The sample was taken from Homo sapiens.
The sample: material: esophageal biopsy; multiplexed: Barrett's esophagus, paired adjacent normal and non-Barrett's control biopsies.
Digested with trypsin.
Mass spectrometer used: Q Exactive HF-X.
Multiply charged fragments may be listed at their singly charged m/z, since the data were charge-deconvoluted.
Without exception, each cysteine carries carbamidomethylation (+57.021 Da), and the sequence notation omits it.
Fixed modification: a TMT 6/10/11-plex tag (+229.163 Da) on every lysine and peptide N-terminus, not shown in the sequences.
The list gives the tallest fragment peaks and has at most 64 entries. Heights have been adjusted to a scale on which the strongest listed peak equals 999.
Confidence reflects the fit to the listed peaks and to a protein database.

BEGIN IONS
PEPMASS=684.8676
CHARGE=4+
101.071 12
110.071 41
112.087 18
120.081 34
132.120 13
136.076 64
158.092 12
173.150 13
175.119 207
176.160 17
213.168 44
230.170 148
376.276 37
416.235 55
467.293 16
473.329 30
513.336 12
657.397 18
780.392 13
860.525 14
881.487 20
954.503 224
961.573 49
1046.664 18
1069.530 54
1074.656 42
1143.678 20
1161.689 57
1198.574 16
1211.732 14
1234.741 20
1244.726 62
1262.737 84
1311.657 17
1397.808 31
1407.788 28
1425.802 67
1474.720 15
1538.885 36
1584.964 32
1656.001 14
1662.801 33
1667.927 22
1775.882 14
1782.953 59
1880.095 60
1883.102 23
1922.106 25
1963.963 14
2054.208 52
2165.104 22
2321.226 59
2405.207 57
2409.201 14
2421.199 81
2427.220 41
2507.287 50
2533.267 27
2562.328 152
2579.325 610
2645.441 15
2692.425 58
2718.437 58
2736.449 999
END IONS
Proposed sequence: ADKSTLSTYLEDCKFDR
Conf.: very high
PTMs: only the fixed ones
Chemical formula: C111[13C]12H197N26[15N]3O38S
Precursor mass error: +0.2 ppm
Share of listed intensity explained: 64%
Bond coverage: 12 of 16
Source protein: COMM domain-containing protein 3 (COMMD3, Q9UBI1)
Protein positions: 78-94
Neutral mass: 2735.441 Da
Peak identities:
| m/z | ion |
|---|---|
| 2736.449 | precursor |
| 954.503 | y5 |
| 175.119 | y1 |
| 2562.328 | b16 |
| 230.170 | tag ion |
| 1262.737 | b8 |
| 1425.802 | b9 |
| 136.076 | imm(Y) |
| 1244.726 | b8-H2O |
| 2321.226 | y15 |
| 1782.953 | b12 |
| 1161.689 | b7 |
| 416.235 | b2 |
| 1069.530 | y6 |
| 961.573 | b5 |
| 1074.656 | b6 |
| 1538.885 | b10 |
| 120.081 | imm(F) |
| 1662.801 | y11 |
| 1397.808 | a9 |
| 1407.788 | b9-H2O |
| 1667.927 | b11 |
| 1143.678 | b7-H2O |
| 1234.741 | a8 |
| 1046.664 | a6 |
| 112.087 | imm(R-NH3) |
| 1311.657 | y8 |
| 1198.574 | y7 |
| 1474.720 | y9 |
| 860.525 | b4 |
| 1775.882 | y12 |
| 1963.963 | y14 |
| 780.392 | internal DCKF |
| 158.092 | y1-NH3 |